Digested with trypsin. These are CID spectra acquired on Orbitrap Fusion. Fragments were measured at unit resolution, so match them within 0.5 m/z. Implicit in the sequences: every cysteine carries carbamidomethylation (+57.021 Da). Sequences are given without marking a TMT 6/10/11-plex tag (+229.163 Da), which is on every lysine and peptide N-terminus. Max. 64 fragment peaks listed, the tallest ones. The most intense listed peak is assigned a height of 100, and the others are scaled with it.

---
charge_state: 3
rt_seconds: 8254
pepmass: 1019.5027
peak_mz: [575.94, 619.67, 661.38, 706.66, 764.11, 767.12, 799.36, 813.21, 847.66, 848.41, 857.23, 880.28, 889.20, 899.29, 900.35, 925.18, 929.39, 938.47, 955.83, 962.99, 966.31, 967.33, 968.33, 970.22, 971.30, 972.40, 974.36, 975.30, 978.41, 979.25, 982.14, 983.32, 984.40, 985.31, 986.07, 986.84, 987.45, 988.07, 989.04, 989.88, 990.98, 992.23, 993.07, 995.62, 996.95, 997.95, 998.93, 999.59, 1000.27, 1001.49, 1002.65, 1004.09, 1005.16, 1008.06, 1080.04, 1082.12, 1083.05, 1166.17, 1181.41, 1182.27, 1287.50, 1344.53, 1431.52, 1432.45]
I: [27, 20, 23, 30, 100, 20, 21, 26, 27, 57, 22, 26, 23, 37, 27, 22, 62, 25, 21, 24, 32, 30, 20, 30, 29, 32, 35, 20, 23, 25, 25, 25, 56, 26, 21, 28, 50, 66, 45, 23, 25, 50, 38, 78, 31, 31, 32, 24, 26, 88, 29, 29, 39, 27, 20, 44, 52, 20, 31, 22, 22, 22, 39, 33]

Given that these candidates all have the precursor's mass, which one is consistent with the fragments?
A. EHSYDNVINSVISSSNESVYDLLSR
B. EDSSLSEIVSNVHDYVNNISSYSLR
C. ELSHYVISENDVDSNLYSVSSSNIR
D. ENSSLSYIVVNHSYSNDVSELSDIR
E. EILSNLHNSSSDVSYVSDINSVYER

Candidate E. Matched b and y ions by option: 3 for A, 3 for B, 5 for C, 3 for D and 16 for E.

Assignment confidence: 99%
Fragment matches: {"y6": 767.12, "y7": 880.28, "y8": 995.62, "y9": 1082.12, "y10": 1181.41, "y11": 1344.53, "y12": 1431.52, "b6": 899.29, "b8²⁺": 575.94, "b12²⁺": 764.11, "b13²⁺": 813.21, "b15²⁺": 938.47, "b16²⁺": 988.07, "y8-NH3": 978.41, "b6 13C": 900.35, "y10 13C": 1182.27, "y12 13C": 1432.45}